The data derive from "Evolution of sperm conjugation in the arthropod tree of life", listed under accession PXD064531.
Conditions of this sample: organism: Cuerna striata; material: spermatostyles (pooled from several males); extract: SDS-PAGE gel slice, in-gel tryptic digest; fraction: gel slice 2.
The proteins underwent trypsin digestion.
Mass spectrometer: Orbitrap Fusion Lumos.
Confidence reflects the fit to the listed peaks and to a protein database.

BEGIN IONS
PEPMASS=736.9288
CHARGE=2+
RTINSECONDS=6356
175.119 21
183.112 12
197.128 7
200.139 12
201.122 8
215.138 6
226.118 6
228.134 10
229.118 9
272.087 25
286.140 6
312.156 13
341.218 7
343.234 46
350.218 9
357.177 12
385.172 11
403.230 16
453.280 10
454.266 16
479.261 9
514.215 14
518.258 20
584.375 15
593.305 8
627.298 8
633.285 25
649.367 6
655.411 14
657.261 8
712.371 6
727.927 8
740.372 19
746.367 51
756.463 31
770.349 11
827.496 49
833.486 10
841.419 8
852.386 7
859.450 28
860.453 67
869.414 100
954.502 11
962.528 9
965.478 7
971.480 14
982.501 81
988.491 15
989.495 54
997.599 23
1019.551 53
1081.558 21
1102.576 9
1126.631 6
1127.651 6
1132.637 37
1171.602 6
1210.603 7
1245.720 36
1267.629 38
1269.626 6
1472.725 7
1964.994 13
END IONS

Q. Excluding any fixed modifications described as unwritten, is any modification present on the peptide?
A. None.

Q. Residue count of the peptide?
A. It contains 13 residues.

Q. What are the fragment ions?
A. {"1019.551": "y9", "1132.637": "y10", "1245.720": "y11", "175.119": "y1", "200.139": "a2", "833.486": "y7", "228.134": "b2", "962.528": "y8", "727.927": "precursor-H2O 2+", "341.218": "b3"}

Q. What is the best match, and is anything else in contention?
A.
#1 QVLLGETVLTLMR (prob. 0.99)
Apparently also in the isolation window: VLHENFEIVEGIATAIQPVK (3+, m/z 736.41): y3 343.234, b3 350.218, b4 479.261, y5 584.375, b5 593.305, y6 655.411, b6 740.372, y7 756.463, y8 827.496, b7 869.414, b8 982.501, y10 997.599, b9 1081.558, b10 1210.603, b11 1267.629